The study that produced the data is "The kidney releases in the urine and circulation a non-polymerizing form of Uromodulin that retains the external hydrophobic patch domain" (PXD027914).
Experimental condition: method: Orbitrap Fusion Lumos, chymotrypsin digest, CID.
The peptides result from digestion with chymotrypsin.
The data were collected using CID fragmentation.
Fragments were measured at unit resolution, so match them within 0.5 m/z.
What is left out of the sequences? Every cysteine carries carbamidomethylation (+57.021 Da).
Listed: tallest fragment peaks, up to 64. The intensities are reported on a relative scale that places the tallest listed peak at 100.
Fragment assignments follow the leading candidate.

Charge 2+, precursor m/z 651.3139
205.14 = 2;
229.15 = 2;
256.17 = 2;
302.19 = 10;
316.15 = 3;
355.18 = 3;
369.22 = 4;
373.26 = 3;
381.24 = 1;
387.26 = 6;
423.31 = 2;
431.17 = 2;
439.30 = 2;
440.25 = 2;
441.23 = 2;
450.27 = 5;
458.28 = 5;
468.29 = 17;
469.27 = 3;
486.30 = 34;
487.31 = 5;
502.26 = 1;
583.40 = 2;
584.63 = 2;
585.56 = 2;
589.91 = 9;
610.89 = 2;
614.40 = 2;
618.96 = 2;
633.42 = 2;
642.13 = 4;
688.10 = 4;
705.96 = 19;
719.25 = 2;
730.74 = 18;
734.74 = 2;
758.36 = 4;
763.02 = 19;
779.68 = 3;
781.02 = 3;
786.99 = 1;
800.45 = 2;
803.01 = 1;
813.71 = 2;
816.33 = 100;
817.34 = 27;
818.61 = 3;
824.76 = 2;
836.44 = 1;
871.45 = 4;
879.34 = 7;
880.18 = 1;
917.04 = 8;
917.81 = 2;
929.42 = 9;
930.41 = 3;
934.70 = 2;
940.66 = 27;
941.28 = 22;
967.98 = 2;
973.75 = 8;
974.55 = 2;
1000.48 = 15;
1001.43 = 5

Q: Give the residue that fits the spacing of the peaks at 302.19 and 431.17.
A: The step is 128.98; glutamate (E) has residue mass 129.04 and matches it.

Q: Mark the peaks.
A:
- y1, 205.14
- y2, 302.19
- y3, 431.17
- y4, 502.26
- y7, 816.33
- y8, 929.42
- b4, 373.26
- b5, 486.30
- b8, 800.45
- b9, 871.45
- b10, 1000.48
- b4-H2O, 355.18
- b5-H2O, 468.29
- a5, 458.28
- b5 iso1, 487.31
- y7 iso1, 817.34
- y8 iso1, 930.41
- b10 iso1, 1001.43

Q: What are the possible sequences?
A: VSSVLPGCAEPW
Probability: 99%

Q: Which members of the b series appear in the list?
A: b4, b5, b8, b9 and b10.

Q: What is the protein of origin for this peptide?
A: Immunoglobulin heavy constant alpha 1 (IGHA1, P01876), residues 185 to 196.

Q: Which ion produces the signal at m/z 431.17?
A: The peak at m/z 431.17 is the ion y3, which here means the last 3 residues (EPW), charge 1+.

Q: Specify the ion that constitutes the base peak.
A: That peak, m/z 816.33, is y7: the last 7 residues (PGCAEPW), charge 1+.